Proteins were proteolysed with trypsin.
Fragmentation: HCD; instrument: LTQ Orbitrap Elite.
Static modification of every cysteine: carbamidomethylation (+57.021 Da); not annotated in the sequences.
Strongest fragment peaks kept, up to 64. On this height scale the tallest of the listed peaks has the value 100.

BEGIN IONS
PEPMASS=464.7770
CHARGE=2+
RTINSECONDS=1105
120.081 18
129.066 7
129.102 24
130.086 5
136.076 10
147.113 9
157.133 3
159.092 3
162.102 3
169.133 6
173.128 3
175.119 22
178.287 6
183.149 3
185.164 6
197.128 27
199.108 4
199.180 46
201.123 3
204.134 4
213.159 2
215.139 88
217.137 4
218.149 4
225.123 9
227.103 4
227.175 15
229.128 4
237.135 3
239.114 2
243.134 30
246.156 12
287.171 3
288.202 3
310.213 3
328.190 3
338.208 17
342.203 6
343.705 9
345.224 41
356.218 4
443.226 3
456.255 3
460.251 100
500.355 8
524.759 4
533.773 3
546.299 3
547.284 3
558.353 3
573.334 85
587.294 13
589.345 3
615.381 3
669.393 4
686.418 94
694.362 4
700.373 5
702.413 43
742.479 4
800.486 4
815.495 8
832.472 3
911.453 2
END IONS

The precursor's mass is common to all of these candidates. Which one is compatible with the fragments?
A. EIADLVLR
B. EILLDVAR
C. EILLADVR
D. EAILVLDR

B
Totals of matched b and y ions: 6 for A, 9 for B, 7 for C and 2 for D.

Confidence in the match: 0.99
Explained peaks:
mz,ion
460.251,y4
686.418,y6
215.139,a2
573.334,y5
345.224,y3
243.134,b2
175.119,y1
338.208,b3-H2O
246.156,y2
225.123,b2-H2O
342.203,int(LLD)
356.218,b3
229.128,y2-NH3
669.393,y6-NH3
443.226,y4-NH3
287.171,y5(2+)
Apparently also in the isolation window: IISDVLIR (2+), giving b2 227.175, y2 288.202, y4 500.355, y5 615.381, y6 702.413, y7 815.495